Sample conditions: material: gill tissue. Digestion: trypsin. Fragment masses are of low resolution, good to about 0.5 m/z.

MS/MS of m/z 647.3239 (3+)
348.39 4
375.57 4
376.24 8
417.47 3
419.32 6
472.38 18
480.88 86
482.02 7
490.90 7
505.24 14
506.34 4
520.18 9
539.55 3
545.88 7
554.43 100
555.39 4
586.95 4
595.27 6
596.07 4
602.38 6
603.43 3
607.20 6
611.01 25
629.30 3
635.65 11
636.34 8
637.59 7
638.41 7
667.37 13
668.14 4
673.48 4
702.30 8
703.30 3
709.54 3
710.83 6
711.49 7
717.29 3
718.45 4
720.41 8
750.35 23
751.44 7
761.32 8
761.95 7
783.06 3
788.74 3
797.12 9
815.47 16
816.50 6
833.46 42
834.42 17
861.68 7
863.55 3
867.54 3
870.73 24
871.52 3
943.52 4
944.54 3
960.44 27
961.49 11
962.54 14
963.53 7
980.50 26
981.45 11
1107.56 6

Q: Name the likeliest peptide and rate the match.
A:
1. AEFATSLLFPLNMESNR - secure, 99%

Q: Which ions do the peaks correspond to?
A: 376.24 y3, 419.32 b4, 480.88 y8++, 490.90 b9++, 505.24 y4, 506.34 y4 iso1, 520.18 b5, 554.43 y9++, 607.20 b6, 611.01 y10++, 636.34 y5, 667.37 y11++, 718.45 b13++, 720.41 b7, 750.35 y6, 751.44 y6 iso1, 761.32 y13++, 797.12 y14++, 815.47 b8-H2O, 816.50 b8-H2O iso1, 833.46 b8, 834.42 b8 iso1, 863.55 y7, 870.73 y15++, 960.44 y8, 961.49 y8 iso1, 962.54 b9-H2O, 963.53 b9-H2O iso1, 980.50 b9, 981.45 b9 iso1, 1107.56 y9

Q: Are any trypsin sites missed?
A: Missed cleavages: none.

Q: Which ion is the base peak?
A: m/z 554.43 is assigned as y9++, that is, the last 9 residues (FPLNMESNR), charge 2+.

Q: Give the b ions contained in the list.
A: b4, b5, b6, b7, b8, b9 and b13.

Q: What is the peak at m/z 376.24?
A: m/z: 376.24 | Ion: y3 | Description: the last 3 residues (SNR), charge 1+